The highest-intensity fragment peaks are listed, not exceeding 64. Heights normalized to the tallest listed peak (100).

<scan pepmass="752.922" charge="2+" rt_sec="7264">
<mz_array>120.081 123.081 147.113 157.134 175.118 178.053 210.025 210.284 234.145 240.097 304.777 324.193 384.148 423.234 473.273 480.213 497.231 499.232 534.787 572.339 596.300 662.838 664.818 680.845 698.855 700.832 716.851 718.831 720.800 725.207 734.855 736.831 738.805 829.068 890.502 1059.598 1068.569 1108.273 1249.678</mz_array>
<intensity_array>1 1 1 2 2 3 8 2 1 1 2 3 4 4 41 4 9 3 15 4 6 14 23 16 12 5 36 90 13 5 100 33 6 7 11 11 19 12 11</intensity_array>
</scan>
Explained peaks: y1 at 147.113 | y2 at 234.145 | y5 at 473.273 | y6 at 572.339 | y11 at 1068.569 | y11(2+) at 534.787 | b3 at 324.193
Top hit: [Gln->pyro-Glu]-QIVLPDGNIVPAASK
Chance of being right: 90%
PTMs: cyclisation to pyroglutamate on the N-terminus | Molecular formula: C68H113N17O21 | Matched intensity: 16% | Bonds covered: 6 of 14 | Organism: Chlamydomonas reinhardtii | Order taken from the database: Q1-V3, P5-I9, P11-A13

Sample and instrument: The sample was sourced from Chlamydomonas reinhardtii. The sample: material: isolated lipid droplets; treatment: nitrogen starvation; genotype: abhd1-2 knockout. Proteins were subjected to digestion with trypsin. Recorded on Q Exactive HF.